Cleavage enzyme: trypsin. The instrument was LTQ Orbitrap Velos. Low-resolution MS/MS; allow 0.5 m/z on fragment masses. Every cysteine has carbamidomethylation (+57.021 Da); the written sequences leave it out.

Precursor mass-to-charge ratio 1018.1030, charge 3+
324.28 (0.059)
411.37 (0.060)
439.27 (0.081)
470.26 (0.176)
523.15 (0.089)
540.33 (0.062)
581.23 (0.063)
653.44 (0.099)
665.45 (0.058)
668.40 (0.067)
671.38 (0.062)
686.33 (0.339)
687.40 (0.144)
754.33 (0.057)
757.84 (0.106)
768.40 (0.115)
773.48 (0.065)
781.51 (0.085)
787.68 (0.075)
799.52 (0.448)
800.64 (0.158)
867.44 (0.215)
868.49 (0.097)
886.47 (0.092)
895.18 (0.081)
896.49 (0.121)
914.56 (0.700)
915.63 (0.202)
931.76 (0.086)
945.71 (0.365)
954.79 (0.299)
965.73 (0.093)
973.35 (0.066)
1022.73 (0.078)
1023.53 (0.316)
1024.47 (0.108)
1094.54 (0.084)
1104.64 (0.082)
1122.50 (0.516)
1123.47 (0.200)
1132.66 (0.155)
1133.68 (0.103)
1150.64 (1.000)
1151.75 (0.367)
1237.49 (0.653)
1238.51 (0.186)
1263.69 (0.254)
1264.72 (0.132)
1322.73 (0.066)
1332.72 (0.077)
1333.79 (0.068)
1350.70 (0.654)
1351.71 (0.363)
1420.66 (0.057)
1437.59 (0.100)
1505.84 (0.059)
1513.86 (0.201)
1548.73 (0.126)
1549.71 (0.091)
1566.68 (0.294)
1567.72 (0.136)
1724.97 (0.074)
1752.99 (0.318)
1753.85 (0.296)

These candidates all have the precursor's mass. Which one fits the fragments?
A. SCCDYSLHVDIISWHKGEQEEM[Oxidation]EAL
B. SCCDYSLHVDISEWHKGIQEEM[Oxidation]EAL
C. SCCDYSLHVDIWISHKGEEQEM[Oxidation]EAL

Option B. b and y ions that find a matching peak: 12 for A, 15 for B and 13 for C.

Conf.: 90%
Annotation: b4 523.15, b5-H2O 668.40, b5 686.33, b5 M+1 687.40, b6 773.48, y13-H2O++ 799.52, b7 886.47, b15++ 945.71, b8 1023.53, b8 M+1 1024.47, b18++ or a9 1094.54, b9-H2O 1104.64, b9 1122.50, b9 M+1 1123.47, b10 1237.49, b10 M+1 1238.51, a11 1322.73, b11-H2O 1332.72, b11-H2O M+1 1333.79, b11 1350.70, b11 M+1 1351.71, b12 1437.59, b13-H2O 1548.73, b13-H2O M+1 1549.71, b13 1566.68, b13 M+1 1567.72, b14 1752.99, b14 M+1 1753.85